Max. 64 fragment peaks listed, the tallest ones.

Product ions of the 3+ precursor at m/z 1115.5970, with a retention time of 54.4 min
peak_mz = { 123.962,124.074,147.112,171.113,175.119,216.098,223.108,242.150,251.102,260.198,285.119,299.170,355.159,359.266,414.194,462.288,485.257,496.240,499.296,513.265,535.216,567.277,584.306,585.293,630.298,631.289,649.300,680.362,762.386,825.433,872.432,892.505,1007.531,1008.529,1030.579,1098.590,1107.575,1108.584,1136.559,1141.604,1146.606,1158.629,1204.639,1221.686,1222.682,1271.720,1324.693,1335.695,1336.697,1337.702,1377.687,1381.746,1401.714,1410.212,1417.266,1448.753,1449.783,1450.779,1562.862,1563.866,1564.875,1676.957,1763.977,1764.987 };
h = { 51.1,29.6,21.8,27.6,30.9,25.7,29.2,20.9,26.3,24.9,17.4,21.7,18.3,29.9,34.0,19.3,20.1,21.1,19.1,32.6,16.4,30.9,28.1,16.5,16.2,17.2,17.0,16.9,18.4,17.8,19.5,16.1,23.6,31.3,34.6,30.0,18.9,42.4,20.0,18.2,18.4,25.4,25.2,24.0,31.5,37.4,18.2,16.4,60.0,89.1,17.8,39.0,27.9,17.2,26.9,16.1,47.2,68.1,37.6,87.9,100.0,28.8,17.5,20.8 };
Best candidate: VADNLAIQLTAVTDDKYEILQSVDDAAIVIK
Confidence: 0.90
Formula: C148H246N36O51
Theoretical neutral mass: 3343.7763 Da
Mass error: -2.1 ppm
Matched intensity: 23%
Backbone bonds with an ion: 12 of 30
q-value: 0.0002
Protein match: Interleukin enhancer binding factor 3 (ILF3, F1MMA0)
Location: 128-158
Taxon: Bos taurus
Measured neutral mass: 3343.769 Da
Annotation:
ion	m/z
y1	147.112
b2	171.113
y2	260.198
internal NLA	299.170
y3	359.266
b5-NH3	496.240
b5	513.265
b6-NH3	567.277
b6	584.306
b7-NH3	680.362
b8	825.433
y10	1030.579
y11-NH3	1141.604
y11	1158.629
y12	1271.720
y24²⁺	1324.693
b26²⁺	1401.714

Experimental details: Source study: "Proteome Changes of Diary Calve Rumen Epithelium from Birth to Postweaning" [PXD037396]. Sample from Bos taurus. Cleavage enzyme: trypsin. Measured on Q Exactive HF (HCD).